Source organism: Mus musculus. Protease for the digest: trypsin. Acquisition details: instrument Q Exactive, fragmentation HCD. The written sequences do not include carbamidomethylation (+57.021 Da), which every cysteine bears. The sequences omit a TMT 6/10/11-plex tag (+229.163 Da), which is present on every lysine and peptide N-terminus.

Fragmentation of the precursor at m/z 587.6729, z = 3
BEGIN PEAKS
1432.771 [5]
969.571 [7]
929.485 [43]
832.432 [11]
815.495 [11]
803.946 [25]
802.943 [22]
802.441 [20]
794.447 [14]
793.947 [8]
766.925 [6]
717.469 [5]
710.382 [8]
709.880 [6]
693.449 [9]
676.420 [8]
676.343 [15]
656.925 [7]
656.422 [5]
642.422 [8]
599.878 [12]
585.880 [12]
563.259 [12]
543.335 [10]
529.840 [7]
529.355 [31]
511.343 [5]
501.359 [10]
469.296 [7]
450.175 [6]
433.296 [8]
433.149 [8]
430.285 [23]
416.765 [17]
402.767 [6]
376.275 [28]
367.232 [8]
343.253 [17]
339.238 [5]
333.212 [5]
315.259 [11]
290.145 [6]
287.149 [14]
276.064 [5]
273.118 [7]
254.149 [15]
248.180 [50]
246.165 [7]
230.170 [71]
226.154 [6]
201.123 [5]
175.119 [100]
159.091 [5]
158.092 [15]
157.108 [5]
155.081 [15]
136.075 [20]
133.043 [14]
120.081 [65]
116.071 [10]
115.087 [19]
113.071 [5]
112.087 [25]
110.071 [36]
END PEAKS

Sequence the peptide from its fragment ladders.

The precursor appears at m/z 587.6729 with charge 3+; its neutral mass is 1759.997 Da.

Series: y; read from: C-terminus; start: water plus a proton (19.018):
y1 175.119: +156.101 = R
y2 290.145: +115.026 = D
y3 450.175: +160.030 = C(+57.02)
y4 563.259: +113.084 = L/I
y5 676.343: +113.084 = L/I
y? 832.432: +156.089 = a gap, perhaps R, or G + V
y? 929.485: +97.053 = P
Last y ion to MH+: 831.52 = a gap that this step does not resolve

b ladder from the N-terminus, baseline proton = 1.007:
b1 343.253: +342.246 = L/I with the terminal +229.16
b2 430.285: +87.032 = S
b3 529.355: +99.070 = V
b4 676.420: +147.065 = F

Joining the ladders at b 676.420 and y 929.485: 156.11 = R

Together the steps give LSVFRP[156.089]LLCDR, with each open stretch written as its mass. Read L as L or I.

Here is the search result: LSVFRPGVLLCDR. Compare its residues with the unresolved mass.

The gap of 156.089 is GV, calculated 156.090.
Total: 1759.997 Da calculated, 1759.997 Da from the precursor.

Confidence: almost certain, 99%
Peak identities: 112.087 -> Imm-R-NH3; 120.081 -> Imm-F; 133.043 -> Imm-C(cam); 155.081 -> PG internal; 157.108 -> y1-H2O; 158.092 -> y1-NH3; 175.119 -> y1; 230.170 -> cleaved tag; 254.149 -> PGV internal; 273.118 -> y2-NH3; 276.064 -> CD internal; 290.145 -> y2; 315.259 -> a1; 343.253 -> b1; 367.232 -> PGVL internal; 416.765 -> b5^2; 430.285 -> b2; 433.149 -> y3-NH3; 450.175 -> y3; 501.359 -> a3; 511.343 -> b3-H2O; 529.355 -> b3; 543.335 -> b8^2; 563.259 -> y4; 599.878 -> b9^2; 656.422 -> b10^2; 656.925 -> b10^2+i; 676.343 -> y5; 676.420 -> b4; 709.880 -> y12^2; 710.382 -> y12^2+i; 793.947 -> b12^2; 794.447 -> b12^2+i; 815.495 -> b5-NH3; 832.432 -> y7; 929.485 -> y8; 969.571 -> b7-NH3